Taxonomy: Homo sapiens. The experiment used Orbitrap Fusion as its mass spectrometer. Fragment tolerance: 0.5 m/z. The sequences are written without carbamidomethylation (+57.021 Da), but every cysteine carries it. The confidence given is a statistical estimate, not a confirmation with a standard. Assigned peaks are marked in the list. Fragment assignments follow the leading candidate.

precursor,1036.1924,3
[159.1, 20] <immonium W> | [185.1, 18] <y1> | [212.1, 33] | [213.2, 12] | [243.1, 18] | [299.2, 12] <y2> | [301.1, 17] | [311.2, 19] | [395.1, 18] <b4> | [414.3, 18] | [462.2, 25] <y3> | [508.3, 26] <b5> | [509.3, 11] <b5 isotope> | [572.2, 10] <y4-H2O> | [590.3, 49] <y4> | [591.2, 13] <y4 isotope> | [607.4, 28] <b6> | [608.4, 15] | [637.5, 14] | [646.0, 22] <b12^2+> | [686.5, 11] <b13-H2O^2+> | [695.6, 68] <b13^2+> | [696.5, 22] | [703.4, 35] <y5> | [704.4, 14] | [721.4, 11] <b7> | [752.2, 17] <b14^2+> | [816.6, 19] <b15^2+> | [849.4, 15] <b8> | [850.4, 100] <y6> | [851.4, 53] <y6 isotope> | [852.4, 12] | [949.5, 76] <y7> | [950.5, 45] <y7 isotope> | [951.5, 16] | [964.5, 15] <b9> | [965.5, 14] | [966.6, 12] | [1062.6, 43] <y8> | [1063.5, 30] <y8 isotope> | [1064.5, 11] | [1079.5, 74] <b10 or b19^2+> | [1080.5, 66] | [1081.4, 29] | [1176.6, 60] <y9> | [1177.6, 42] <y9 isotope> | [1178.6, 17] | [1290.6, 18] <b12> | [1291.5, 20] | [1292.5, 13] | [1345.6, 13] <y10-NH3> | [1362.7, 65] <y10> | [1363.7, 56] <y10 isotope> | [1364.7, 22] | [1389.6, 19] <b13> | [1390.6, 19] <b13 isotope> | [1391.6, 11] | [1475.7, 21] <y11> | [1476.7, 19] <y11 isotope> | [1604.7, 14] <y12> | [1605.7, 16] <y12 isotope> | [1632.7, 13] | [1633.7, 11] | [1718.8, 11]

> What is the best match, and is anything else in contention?
DAAHLVNQDDPNVLEIWNLVFIQYNR(+10.01) (99%)